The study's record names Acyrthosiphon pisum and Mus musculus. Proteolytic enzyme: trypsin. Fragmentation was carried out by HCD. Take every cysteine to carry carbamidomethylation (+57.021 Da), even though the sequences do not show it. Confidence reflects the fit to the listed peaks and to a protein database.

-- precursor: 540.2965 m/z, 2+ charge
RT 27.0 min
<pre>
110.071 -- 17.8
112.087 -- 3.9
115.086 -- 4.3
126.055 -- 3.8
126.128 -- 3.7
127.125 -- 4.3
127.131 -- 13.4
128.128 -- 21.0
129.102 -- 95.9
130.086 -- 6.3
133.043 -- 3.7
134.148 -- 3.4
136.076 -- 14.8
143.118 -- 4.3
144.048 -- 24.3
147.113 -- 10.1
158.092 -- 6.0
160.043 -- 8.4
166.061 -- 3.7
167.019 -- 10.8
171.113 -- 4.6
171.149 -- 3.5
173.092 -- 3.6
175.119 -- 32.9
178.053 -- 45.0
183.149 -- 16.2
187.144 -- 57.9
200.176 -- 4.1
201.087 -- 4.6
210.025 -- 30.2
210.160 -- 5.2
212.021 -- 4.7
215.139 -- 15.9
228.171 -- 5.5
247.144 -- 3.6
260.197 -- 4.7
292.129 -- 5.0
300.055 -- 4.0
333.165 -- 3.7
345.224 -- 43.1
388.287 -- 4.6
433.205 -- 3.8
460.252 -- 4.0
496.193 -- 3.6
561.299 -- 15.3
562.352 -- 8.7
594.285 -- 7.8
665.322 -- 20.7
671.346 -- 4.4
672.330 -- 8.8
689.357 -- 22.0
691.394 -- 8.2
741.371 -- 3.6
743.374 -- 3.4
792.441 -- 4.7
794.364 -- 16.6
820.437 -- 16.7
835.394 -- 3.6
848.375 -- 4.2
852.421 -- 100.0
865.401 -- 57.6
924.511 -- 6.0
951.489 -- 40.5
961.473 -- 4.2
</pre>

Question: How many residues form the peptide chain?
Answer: Residue count: 9.

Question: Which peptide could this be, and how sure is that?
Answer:
1) KVYQTDGLR [0.99]

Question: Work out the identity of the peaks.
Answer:
imm. R-NH3	112.087
imm. Y	136.076
y1-NH3	158.092
y1	175.119
a2	200.176
b2-H2O	210.160
b2	228.171
y3	345.224
y4	460.252
y5	561.299
y6-H2O	671.346
y6-NH3	672.330
y6	689.357
y7-NH3	835.394
y7	852.421
y8	951.489

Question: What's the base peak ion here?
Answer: m/z 852.421 corresponds to y7, i.e. the last 7 residues (YQTDGLR), charge 1+.

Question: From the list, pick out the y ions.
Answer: y1, y3, y4, y5, y6, y7 and y8.